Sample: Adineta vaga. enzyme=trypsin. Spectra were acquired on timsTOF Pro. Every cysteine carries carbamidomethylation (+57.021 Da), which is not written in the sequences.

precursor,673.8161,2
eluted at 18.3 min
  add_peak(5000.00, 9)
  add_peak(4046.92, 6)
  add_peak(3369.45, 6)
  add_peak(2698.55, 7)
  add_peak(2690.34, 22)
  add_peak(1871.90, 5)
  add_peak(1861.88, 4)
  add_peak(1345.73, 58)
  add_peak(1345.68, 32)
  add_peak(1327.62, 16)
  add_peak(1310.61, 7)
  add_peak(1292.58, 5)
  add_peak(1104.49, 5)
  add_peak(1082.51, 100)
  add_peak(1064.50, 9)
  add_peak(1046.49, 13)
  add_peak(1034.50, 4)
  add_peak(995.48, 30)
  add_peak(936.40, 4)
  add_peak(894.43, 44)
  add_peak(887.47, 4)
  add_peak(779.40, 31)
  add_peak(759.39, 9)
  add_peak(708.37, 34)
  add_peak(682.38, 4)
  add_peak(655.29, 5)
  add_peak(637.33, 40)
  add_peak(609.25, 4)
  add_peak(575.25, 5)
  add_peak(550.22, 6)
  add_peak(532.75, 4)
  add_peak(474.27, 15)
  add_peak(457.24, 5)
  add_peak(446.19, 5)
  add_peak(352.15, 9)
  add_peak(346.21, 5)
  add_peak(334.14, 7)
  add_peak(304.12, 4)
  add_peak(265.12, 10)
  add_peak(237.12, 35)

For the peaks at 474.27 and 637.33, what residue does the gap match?
The gap is 163.06, which matches tyrosine (Y), residue mass 163.06.

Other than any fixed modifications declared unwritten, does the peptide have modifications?
No reportable modification.

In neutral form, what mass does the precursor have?
1345.618 Da; that is (m/z − 1.00728) times 2.

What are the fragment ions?
346.21	y3 +QAK
474.27	y4 +Q
637.33	y5 +Y
708.37	y6 +A
779.40	y7 +A
894.43	y8 +D
995.48	y9 +T
352.15	b3 +SYT
457.24	y4-NH3
334.14	b3-H2O
550.22	b5-H2O

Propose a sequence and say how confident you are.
{"SYTTDAAYQQAK": 0.99}

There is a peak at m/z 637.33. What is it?
The peak at m/z 637.33 is assigned to y5, which represents the last 5 residues (YQQAK), charge 1+.

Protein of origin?
Uncharacterized protein (EDS130_LOCUS3908, A0A813RKV2, Adineta ricciae), residues 156 to 167; it is shared, with other genes numbering 1.

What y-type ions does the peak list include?
y3, y4, y5, y6, y7, y8 and y9.

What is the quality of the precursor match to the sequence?
Referenced to the computed m/z of 673.8148, the error is +2.0 ppm.